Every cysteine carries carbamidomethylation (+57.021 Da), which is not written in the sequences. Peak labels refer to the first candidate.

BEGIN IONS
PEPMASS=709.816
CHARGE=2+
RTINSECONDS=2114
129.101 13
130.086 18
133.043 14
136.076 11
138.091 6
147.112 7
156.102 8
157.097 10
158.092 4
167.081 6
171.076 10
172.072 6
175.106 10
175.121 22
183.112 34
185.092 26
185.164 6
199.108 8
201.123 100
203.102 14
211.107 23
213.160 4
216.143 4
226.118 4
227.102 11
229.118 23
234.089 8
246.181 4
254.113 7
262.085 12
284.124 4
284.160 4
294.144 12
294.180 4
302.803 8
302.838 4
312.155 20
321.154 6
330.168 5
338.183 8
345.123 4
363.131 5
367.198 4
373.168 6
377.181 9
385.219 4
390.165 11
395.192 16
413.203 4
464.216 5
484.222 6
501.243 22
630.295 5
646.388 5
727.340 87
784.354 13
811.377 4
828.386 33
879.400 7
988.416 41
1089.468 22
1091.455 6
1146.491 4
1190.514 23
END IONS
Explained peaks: {"201.123": "a(2)", "727.340": "y(5)", "988.416": "y(7)", "828.386": "y(6)", "185.092": "internal-TT-18", "211.107": "b(2)-18", "1190.514": "y(9)", "229.118": "b(2)", "501.243": "y(3)", "1089.468": "y(8)", "175.121": "y(1)", "312.155": "b(3)-18", "133.043": "immonium C(cam)", "203.102": "internal-TT", "262.085": "internal-TC", "136.076": "immonium Y", "390.165": "internal-PEY", "227.102": "internal-PE", "175.106": "internal-TT-28", "338.183": "y(2)", "234.089": "internal-TC-28", "199.108": "internal-TP", "321.154": "y(2)-17", "484.222": "y(3)-17", "630.295": "y(4)", "330.168": "b(3)", "363.131": "internal-TTC", "158.092": "y(1)-17", "345.123": "internal-TTC-18", "413.203": "b(4)-18"}
First choice: EVTTCTPEYYR, 99%
Modifications: only the fixed ones; Elemental formula: C61H91N15O22S; Calculated mass: 1417.6184 Da; Intensity explained: 69%; Backbone bonds with an ion: 9 of 10; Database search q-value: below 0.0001; Protein match: Leucine--tRNA ligase (leuS, B4EV14); Stretches of unproven order: E1-V2

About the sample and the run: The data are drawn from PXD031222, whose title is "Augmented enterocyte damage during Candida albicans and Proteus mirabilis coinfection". Species listed for the study: Candida albicans and Proteus mirabilis HI4320. Recorded for this sample: strain: HI4320; medium: KBM cell culture medium; treatment: none (unconditioned medium); time: 5 h. The proteins underwent trypsin digestion. Instrument for these spectra: Q Exactive HF.